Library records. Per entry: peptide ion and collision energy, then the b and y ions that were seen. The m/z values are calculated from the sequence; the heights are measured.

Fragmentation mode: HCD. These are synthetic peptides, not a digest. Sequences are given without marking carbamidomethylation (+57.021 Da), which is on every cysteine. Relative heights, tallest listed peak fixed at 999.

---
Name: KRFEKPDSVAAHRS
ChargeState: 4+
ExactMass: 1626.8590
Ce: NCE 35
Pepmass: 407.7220
mass_to_charge: [106.0499, 200.1086, 235.6271, 262.1510, 271.1457, 285.2033, 313.8263, 320.6799, 330.1785, 345.2083, 364.1959, 393.7347, 399.2099, 421.7094, 451.2481, 470.2470, 494.7642, 541.2841, 544.2984, 561.3143, 579.8170, 615.3355, 640.3525, 689.4093, 727.3846, 842.4115]
I: [100, 290, 120, 210, 110, 30, 210, 30, 50, 110, 40, 30, 999, 90, 80, 679, 180, 549, 200, 170, 50, 20, 50, 120, 80, 60]
ion: ["y1", "y3^2+", "y4^2+", "y2", "y5^2+", "b2", "y9^3+", "y6^2+", "b8^3+", "b5^2+", "y7^2+", "b6^2+", "y3", "y8^2+", "b7^2+", "y4", "b8^2+", "y5", "b9^2+", "b4", "b10^2+", "b11^2+", "y6", "b5", "y7", "y8"]

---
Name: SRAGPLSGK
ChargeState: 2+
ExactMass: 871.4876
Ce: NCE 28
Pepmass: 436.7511
mass_to_charge: [147.1128, 204.1343, 235.1295, 244.1404, 291.1663, 291.6715, 335.1876, 363.6983, 372.1990, 404.2504, 469.2518, 501.3031, 558.3246, 582.3358, 629.3617, 669.3679, 726.3893]
I: [619, 689, 120, 80, 749, 70, 60, 30, 170, 40, 30, 80, 80, 999, 250, 789, 779]
ion: ["y1", "y2", "b5^2+", "b2", "y3", "b6^2+", "b7^2+", "b8^2+", "b4", "y4", "b5", "y5", "y6", "b6", "y7", "b7", "b8"]

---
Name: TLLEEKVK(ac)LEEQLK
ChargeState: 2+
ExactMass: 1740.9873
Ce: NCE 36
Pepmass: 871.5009
mass_to_charge: [147.1128, 215.1390, 260.1969, 328.2231, 457.2657, 517.2980, 646.3406, 759.4247, 813.4716, 929.5302, 983.5771, 1028.5986, 1156.6936]
I: [170, 999, 200, 210, 80, 130, 160, 200, 80, 290, 70, 160, 130]
ion: ["y1", "b2", "y2", "b3", "b4", "y4", "y5", "y6", "b7", "y7", "b8", "y8", "y9"]

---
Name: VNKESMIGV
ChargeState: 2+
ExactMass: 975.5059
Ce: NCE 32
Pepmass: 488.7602
mass_to_charge: [118.0863, 175.1077, 214.1186, 288.1918, 342.2136, 345.1680, 471.2562, 558.2882, 689.3287, 763.4019, 802.4128, 859.4342, 877.4448]
I: [470, 999, 110, 120, 70, 30, 110, 80, 380, 200, 120, 80, 180]
ion: ["y1", "y2", "b2", "y3", "b3", "b6^2+", "b4", "b5", "b6", "y7", "b7", "b8", "y8"]

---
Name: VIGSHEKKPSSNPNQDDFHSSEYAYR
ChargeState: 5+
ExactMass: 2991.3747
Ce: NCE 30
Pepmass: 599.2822
mass_to_charge: [175.1190, 213.1598, 270.1812, 286.6450, 338.1823, 409.2194, 422.2263, 492.5916, 506.7278, 572.2827, 576.9131, 580.2620, 623.3148, 632.8359, 637.7755, 681.3622, 695.2889, 701.3253, 705.2997, 738.3837, 759.3182, 788.3574, 816.3397, 864.8661, 875.3893, 1012.4483, 1057.4459, 1159.5167, 1274.5437]
I: [140, 240, 20, 20, 140, 190, 20, 30, 300, 240, 400, 410, 90, 999, 160, 20, 410, 110, 30, 190, 230, 280, 210, 370, 799, 140, 30, 50, 20]
ion: ["y1", "b2", "b3", "y4^2+", "y2", "y3", "b12^3+", "b14^3+", "y8^2+", "y4", "y14^3+", "y9^2+", "b6", "b12^2+", "y10^2+", "b13^2+", "y11^2+", "y5", "y18^3+", "b14^2+", "y12^2+", "y6", "y13^2+", "y14^2+", "y7", "y8", "y18^2+", "y9", "y10"]

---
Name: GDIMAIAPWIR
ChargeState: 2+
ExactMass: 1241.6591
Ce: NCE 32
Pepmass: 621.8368
mass_to_charge: [173.0557, 175.1190, 286.1397, 288.2030, 417.1802, 474.2823, 488.2173, 571.3351, 601.3014, 642.3722, 672.3385, 755.4563, 826.4934, 957.5339, 1070.6179]
I: [30, 120, 509, 30, 60, 20, 250, 729, 50, 969, 10, 929, 999, 450, 10]
ion: ["b2", "y1", "b3", "y2", "b4", "y3", "b5", "y4", "b6", "y5", "b7", "y6", "y7", "y8", "y9"]

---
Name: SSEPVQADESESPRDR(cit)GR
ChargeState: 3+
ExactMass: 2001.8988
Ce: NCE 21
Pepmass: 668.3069
mass_to_charge: [175.0713, 304.1139, 401.1667, 422.7228, 500.2351, 595.2814, 628.2937, 652.7949, 688.3135, 752.3428, 801.8770, 850.4033, 914.9246]
I: [82, 124, 10, 10, 31, 21, 21, 62, 134, 124, 41, 999, 103]
ion: ["b2", "b3", "b4", "y7^2+", "b5", "y10^2+", "b6", "y11^2+", "y12^2+", "y13^2+", "y14^2+", "y15^2+", "y16^2+"]